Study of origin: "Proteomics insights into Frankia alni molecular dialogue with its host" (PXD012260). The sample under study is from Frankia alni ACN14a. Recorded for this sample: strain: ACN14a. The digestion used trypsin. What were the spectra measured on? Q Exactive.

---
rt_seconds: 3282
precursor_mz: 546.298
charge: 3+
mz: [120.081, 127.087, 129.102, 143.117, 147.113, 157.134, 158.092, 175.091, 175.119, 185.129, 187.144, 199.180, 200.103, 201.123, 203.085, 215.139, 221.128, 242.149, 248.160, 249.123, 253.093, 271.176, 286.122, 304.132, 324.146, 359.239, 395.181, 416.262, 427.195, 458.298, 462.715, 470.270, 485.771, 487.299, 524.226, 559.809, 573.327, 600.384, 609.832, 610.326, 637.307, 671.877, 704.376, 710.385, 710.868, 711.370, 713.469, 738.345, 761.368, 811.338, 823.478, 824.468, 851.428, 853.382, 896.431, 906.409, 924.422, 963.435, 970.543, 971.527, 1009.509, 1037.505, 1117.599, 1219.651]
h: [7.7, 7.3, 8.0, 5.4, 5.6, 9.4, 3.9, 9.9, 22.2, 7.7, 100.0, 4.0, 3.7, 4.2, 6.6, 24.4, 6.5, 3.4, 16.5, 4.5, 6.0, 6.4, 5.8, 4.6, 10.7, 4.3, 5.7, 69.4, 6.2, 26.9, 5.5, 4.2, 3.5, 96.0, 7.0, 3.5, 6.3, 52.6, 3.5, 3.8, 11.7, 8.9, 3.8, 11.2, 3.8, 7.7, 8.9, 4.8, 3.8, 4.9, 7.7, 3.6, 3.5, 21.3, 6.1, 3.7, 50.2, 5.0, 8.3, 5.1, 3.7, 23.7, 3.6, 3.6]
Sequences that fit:
  WHAEITDALLAGALR, very strong, 99%
Mods: none | Formula: C74H117N21O21 | Calculated monoisotopic mass: 1635.8733 Da | Explained intensity: 55% | Bond coverage: 11 of 14 | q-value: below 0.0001 | Measured neutral mass: 1635.872 Da
Interpreted peaks:
175.119 → y1
359.239 → y3
416.262 → y4
487.299 → y5
600.384 → y6
713.469 → y7
324.146 → b2
395.181 → b3
524.226 → b4
637.307 → b5
853.382 → b7
427.195 → b7 2+
924.422 → b8
462.715 → b8 2+
1037.505 → b9
158.092 → y1-NH3
271.176 → y2-NH3
470.270 → y5-NH3
906.409 → b8-H2O
896.431 → a8
1009.509 → a9
157.134 → int(AL-CO)
185.129 → int(AL)
200.103 → int(AGA)
242.149 → int(LAG)
Likely also present: TLAMTFFIHDPITK, charge 3, m/z 545.63; its peaks: y1 147.113, b2 215.139, y2 248.160, y4 458.298, y5 573.327, y6 710.385, y9 1117.599